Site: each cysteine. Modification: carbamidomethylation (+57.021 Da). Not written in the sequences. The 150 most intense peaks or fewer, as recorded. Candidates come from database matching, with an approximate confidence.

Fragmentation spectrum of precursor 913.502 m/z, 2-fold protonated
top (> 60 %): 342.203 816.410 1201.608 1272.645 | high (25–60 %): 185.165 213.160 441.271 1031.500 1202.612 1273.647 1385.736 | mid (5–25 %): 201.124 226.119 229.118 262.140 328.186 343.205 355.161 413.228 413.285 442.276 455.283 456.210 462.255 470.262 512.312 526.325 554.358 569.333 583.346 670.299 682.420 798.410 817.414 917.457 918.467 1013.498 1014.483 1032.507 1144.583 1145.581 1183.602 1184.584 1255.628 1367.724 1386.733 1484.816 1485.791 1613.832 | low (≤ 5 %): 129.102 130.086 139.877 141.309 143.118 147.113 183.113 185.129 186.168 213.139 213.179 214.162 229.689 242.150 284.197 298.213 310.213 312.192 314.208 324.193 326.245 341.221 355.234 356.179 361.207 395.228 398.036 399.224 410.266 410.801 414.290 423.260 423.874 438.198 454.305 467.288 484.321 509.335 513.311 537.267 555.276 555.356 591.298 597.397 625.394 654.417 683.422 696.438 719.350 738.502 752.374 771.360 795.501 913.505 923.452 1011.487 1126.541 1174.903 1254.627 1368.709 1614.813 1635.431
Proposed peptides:
  LVEVIAGINTPQETVDK, 99%
PTMs: none; Molecular formula: C80H136N20O28; Monoisotopic mass: 1824.9833 Da; Share of listed intensity explained: 83%; Bond coverage: 14 of 16; Protein match: 3-hydroxybutyryl-CoA dehydrogenase (ANACAC_00254, B0M9N2); Protein's organism: Anaerostipes caccae
Peak identities:
1201.608 → y11
1272.645 → y12
342.203 → b3
816.410 → y7
441.271 → b4
213.160 → b2
1031.500 → y9
1385.736 → y13
185.165 → a2
1273.647 → y12 isotope
1202.612 → y11 isotope
917.457 → y8
229.118 → internal VE
1386.733 → y13 isotope
1144.583 → y10
1032.507 → y9 isotope
817.414 → y7 isotope
462.255 → y4
328.186 → internal VEV
201.124 → internal TV
1255.628 → y12-NH3
262.140 → y2
682.420 → b7
554.358 → b5
1014.483 → y9-NH3
355.161 → internal PQE
226.119 → internal PQ
1613.832 → y15
343.205 → b3 isotope
1184.584 → y11-NH3
1013.498 → y9-H2O
1145.581 → y10 isotope
456.210 → internal TPQE
918.467 → y8 isotope
442.276 → b4 isotope
1183.602 → y11-H2O
1367.724 → y13-H2O
625.394 → b6
591.298 → y5
324.193 → b3-H2O
654.417 → a7
183.113 → internal TV-H2O
361.207 → y3
1368.709 → y13-NH3
214.162 → b2 isotope
683.422 → b7 isotope
185.129 → internal IA
913.505 → precursor++
341.221 → internal VIAG
555.276 → internal PQETV
597.397 → a6
147.113 → y1
1254.627 → y12-H2O
284.197 → internal VIA
355.234 → internal IAGI
795.501 → b8
242.150 → internal IAG
314.208 → a3
423.260 → b4-H2O
129.102 → y1-H2O
186.168 → a2 isotope
130.086 → y1-NH3

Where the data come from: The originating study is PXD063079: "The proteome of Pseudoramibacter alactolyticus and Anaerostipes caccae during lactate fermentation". The study covers Anaerostipes caccae and Pseudoramibacter alactolyticus. Sample details: material: cells; time: mid-exponential phase. The proteins had been digested by trypsin. MS instrument: Q Exactive | fragmentation: HCD.